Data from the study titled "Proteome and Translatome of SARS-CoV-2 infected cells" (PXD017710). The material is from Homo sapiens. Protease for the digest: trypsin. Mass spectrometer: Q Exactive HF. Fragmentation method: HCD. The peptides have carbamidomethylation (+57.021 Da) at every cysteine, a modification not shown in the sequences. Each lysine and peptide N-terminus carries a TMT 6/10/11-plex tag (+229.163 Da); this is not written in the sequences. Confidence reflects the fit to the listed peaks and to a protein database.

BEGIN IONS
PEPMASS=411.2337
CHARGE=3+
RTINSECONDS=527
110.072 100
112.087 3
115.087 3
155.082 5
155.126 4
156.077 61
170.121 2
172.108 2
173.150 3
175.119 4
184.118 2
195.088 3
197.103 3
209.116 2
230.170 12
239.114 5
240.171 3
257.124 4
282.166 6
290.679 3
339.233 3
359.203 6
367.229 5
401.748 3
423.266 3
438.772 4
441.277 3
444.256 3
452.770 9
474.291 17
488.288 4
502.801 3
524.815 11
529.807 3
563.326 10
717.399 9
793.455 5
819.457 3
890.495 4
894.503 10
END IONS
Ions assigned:
156.077 y1
257.124 y2
367.229 b1
184.118 b1(2+)
290.679 b3(2+)
452.770 b7(2+)
488.288 b8(2+)
239.114 y2-H2O
563.326 b3-NH3
282.166 b3-NH3(2+)
717.399 b5-NH3
359.203 b5-NH3(2+)
444.256 b7-NH3(2+)
529.807 b9-H2O(2+)
339.233 a1
155.082 int. PG
110.072 Imm-H
112.087 Imm-R-NH3
230.170 whole tag
Match: HGRPGIGATH - very strong, 98%
Chemical formula: C50[13C]4H87N18[15N]O14 | Precursor mass error: +0.7 ppm | Bonds covered: 5 of 9 | Precursor neutral mass: 1230.679 Da | Specificity: one end was not made by the enzyme